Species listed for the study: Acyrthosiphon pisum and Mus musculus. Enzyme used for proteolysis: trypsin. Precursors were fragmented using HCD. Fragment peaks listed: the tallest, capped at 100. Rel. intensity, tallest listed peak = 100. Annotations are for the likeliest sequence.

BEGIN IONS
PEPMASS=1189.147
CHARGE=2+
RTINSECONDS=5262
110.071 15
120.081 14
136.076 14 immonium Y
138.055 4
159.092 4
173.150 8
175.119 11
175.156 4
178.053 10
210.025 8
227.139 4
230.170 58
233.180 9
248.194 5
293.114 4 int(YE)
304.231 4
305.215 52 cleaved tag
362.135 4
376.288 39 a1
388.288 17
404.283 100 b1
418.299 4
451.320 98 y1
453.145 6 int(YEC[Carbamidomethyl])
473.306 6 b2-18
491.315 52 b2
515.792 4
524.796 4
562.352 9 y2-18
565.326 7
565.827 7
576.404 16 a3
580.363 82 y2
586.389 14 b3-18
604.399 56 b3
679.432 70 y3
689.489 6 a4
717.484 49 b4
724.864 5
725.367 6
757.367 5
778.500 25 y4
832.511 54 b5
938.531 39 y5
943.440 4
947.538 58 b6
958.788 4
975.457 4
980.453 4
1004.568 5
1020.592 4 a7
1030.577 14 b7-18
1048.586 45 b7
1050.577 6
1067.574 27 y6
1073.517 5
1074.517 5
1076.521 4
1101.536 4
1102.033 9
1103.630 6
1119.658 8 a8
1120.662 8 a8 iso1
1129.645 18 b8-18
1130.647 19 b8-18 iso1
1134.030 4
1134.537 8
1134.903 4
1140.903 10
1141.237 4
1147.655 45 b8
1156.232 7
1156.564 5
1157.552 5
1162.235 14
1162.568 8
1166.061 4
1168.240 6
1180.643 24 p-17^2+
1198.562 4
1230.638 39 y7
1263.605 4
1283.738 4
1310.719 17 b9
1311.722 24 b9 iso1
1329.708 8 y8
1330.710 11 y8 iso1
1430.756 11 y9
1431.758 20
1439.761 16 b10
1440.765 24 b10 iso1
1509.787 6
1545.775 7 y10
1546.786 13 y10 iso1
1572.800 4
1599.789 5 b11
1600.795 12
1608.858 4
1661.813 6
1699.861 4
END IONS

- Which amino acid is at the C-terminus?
  K, lysine.

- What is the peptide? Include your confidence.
  * [TMTpro]-VSLLDDTVYEC[Carbamidomethyl]VVEK[TMTpro] (0.99)

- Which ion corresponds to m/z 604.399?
  Peak at m/z 604.399, assigned b3: the first 3 residues (VSL), charge 1+.

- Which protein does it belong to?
  Protein 4.1 (Epb41, P48193, Mus musculus), residues 215 to 229.